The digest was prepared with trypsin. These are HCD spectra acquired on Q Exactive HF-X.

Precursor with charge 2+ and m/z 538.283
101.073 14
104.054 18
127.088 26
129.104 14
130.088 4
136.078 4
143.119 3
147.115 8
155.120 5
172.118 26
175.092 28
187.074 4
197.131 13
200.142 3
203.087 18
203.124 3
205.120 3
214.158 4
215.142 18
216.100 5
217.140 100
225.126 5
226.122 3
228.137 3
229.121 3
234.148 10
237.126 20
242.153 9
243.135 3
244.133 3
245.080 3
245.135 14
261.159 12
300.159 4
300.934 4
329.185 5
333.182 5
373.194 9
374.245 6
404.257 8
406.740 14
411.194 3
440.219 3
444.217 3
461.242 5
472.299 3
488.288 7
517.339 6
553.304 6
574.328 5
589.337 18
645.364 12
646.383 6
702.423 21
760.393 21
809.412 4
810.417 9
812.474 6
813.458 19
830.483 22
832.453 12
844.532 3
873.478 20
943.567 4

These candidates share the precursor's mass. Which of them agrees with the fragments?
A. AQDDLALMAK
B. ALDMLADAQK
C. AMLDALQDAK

C. Matching b and y ions: 2 for A, 4 for B and 8 for C.

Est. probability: 0.99
Peak labels:
- 101.073: imm. Q
- 104.054: imm. M
- 129.104: y(1)-H2O
- 130.088: y(1)-NH3
- 147.115: y(1)
- 175.092: a(2)
- 200.142: y(2)-H2O
- 203.087: b(2)
- 300.159: internal-LDA
- 333.182: y(3)
- 444.217: y(4)-NH3
- 461.242: y(4)
- 574.328: y(5)
- 645.364: y(6)
- 760.393: y(7)
- 873.478: y(8)
Apparently also in the isolation window: MIQLTNLNK/2 at m/z 537.81, with b(2) 245.135, y(2) 261.159, b(3) 373.194, y(3) 374.245, y(4) 488.288, y(5) 589.337, y(6) 702.423, y(7) 830.483, y(8) 943.567